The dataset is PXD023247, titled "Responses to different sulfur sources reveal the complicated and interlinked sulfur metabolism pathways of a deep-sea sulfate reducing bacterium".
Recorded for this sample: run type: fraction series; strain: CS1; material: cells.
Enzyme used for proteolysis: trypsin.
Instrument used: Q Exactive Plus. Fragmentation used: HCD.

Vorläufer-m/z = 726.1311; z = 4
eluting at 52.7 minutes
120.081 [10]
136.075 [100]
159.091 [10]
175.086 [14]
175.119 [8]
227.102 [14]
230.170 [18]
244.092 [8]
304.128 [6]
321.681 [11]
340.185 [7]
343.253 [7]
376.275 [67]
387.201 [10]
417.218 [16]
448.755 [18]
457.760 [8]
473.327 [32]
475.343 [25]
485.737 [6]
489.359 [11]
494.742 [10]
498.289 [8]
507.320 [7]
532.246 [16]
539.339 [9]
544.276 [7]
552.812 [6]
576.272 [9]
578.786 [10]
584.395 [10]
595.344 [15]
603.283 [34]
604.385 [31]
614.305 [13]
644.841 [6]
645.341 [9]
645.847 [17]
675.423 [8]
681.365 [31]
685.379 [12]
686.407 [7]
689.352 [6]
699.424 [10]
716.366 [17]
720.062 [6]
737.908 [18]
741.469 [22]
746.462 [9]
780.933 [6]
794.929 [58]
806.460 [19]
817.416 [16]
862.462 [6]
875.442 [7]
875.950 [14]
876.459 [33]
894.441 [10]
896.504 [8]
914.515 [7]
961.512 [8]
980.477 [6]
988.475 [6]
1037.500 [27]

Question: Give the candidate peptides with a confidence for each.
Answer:
1) (+229.16)-IIAVDPEHADALNYIGYTLADQNR (prob. 0.99)

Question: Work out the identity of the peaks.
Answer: Y immonium at 136.075, y1 at 175.119, internal-PE at 227.102, tag ion at 230.170, internal-DQ at 244.092, b1 at 343.253, y3 at 417.218, y4 at 532.246, b8^2 at 552.812, y5 at 603.283, b10^2 at 645.847, b11^2 at 681.365, y6 at 716.366, b12^2 at 737.908, b5 at 741.469, b13^2 at 794.929, y7 at 817.416, b14^2 at 876.459, b16^2 at 961.512, y8 at 980.477, y9 at 1037.500

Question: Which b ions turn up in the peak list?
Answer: b1, b5, b8, b10, b11, b12, b13, b14 and b16.

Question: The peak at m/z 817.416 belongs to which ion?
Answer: You are looking at y7 at m/z 817.416, which corresponds to the last 7 residues (TLADQNR), charge 1+.

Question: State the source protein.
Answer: Tetratricopeptide repeat protein (E8L03_04855, A0ABX6NCG9), residues 446 to 469 (other genes whose proteins hold it: 1).

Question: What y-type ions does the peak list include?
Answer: y1, y3, y4, y5, y6, y7, y8 and y9.